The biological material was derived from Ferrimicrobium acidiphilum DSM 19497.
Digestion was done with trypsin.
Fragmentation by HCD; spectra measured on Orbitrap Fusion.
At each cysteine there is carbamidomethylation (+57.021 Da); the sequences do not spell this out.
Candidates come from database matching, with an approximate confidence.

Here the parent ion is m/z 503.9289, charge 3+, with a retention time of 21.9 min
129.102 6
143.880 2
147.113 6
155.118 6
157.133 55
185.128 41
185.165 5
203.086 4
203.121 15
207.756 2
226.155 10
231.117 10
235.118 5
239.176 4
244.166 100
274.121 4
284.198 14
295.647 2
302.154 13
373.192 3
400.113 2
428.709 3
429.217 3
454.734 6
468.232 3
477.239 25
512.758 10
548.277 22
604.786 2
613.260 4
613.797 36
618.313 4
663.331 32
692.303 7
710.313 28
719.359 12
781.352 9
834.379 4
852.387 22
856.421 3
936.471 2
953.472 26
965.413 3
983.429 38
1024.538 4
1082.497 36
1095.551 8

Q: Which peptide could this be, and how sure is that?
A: ALVMAAPHTATSDPK
ID confidence: very high, 99%

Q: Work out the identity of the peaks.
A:
129.10 y1-H2O
147.11 y1
157.13 a2
185.13 b2
203.09 int MA
203.12 int VM-CO
226.16 y2-H2O
231.12 int VM
235.12 int PH
244.17 y2
274.12 int MAA
284.20 b3
302.15 int VMA
373.19 int VMAA
428.71 y8²⁺
468.23 y9-H2O²⁺
477.24 y9²⁺
512.76 y10²⁺
548.28 y11²⁺
604.79 y12-H2O²⁺
613.80 y12²⁺
618.31 y6
663.33 y13²⁺
719.36 y7
856.42 y8
953.47 y9
1095.55 y11

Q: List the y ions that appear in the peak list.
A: y1, y2, y6, y7, y8, y9, y10, y11, y12 and y13.

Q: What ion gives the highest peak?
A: The ion y2 accounts for m/z 244.166: the last 2 residues (PK), charge 1+.

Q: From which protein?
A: Circularly permuted ATP-grasp type 2 domain-containing protein (FEAC_01590, A0A0D8FZ02), residues 208 to 222.

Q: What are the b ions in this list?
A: b2 and b3.